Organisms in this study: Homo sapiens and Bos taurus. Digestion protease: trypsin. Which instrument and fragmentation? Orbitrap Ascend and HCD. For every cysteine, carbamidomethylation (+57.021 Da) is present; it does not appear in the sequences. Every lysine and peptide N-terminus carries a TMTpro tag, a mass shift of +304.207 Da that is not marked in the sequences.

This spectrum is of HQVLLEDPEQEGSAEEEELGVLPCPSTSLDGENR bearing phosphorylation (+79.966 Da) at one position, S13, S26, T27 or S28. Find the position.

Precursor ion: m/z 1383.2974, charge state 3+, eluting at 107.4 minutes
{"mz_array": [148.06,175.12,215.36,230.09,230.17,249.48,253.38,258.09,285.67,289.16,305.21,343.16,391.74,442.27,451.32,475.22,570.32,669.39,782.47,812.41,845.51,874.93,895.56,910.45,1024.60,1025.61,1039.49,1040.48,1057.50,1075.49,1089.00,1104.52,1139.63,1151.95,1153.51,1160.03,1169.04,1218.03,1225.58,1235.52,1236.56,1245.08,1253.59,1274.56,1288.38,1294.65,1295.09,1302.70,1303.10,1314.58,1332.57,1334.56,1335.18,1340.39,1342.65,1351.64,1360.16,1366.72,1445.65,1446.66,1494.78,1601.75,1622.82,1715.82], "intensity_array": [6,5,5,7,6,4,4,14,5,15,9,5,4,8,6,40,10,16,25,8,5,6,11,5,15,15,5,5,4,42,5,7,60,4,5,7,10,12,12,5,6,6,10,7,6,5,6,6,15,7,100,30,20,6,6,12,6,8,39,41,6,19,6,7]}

Ion(s) y10 at 1075.49, y12 at 1332.57 and y13 at 1445.65: match for S13, no match for S26. Ion(s) y10 at 1075.49, y12 at 1332.57 and y13 at 1445.65: match for S13, no match for T27. S13, not S28, is consistent with y10 at 1075.49, y12 at 1332.57 and y13 at 1445.65. HQVLLEDPEQEGS[Phospho]AEEEELGVLPCPSTSLDGENR, with S13 as the site.

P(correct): 0.99
Marked peaks:
  175.12 y1
  289.16 y2
  475.22 y4
  1075.49 y10
  1235.52 y11
  1332.57 y12
  1445.65 y13
  1601.75 y15
  442.27 b1
  570.32 b2
  285.67 b2 2+
  669.39 b3
  782.47 b4
  391.74 b4 2+
  895.56 b5
  1024.60 b6
  1139.63 b7
  1622.82 b11
  343.16 y6-H2O 2+
  874.93 b13-H3PO4 2+
  910.45 b14-H3PO4 2+
  1039.49 b16-H3PO4 2+
  1253.59 b20-H3PO4 2+
  230.09 internal PC-CO
  258.09 internal PC
  305.21 intact tag
  1025.61 b6 isotope
  1446.66 y13 isotope